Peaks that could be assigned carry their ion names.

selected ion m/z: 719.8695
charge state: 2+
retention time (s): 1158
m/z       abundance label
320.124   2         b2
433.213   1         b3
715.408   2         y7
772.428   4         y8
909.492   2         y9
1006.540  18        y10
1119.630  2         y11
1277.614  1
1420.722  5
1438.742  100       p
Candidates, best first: {"[+42.0106]-YNIPHGPVVGSTR": "35%"}
Measured neutral mass: 1437.724 Da

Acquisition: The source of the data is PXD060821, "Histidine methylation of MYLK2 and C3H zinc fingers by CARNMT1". Species listed for the study: Caenorhabditis elegans and Homo sapiens. The sample: strain: Flp-In T-REx 293 (HEK293-derived). Proteolytic enzyme: trypsin. The instrument in this experiment was timsTOF Pro.